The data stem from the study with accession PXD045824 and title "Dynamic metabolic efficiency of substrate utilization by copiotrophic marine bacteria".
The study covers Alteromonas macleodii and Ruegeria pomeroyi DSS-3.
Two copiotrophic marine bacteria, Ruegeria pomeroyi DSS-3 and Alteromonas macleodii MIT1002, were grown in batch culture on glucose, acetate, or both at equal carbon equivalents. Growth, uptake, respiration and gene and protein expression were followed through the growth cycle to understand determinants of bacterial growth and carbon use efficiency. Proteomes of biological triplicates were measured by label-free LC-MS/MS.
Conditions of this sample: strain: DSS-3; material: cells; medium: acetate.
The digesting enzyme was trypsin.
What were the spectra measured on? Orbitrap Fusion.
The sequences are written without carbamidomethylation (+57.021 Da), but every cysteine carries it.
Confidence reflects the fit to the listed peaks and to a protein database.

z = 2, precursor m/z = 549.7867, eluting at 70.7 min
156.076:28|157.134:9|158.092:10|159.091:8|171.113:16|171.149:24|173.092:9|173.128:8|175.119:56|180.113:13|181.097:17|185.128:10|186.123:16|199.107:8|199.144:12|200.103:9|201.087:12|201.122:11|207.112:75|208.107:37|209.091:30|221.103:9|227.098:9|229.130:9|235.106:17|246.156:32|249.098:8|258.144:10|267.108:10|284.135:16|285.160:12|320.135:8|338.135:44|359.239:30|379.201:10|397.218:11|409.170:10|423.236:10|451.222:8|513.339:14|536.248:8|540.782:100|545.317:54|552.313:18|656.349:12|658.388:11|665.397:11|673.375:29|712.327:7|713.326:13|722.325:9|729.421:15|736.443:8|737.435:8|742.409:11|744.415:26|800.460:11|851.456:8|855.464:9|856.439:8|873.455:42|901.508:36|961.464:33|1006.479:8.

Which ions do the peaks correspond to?
157.134 is internal LA-CO, 158.092 is y1-NH3, 159.091 is W immonium, 173.092 is internal EA-CO, 175.119 is y1, 185.128 is internal LA, 200.103 is internal AQ, 201.087 is internal EA, 208.107 is b2-H2O, 209.091 is b2-NH3, 229.130 is y2-NH3, 246.156 is y2, 338.135 is b3-NH3, 359.239 is y3, 409.170 is b4-NH3, 536.248 is b5-H2O, 540.782 is prec-H2O²⁺, 545.317 is y4, 656.349 is y5-NH3, 673.375 is y5, 722.325 is b6-H2O, 744.415 is y6, 873.455 is y7

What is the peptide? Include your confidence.
QPEAQWLAR
Confidence in the match: very high

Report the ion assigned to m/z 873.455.
What appears at m/z 873.455 is y7, namely the last 7 residues (EAQWLAR), charge 1+.

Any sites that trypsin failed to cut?
No missed sites.

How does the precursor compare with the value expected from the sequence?
The theoretical m/z is 549.7882, which gives an error of -2.7 ppm.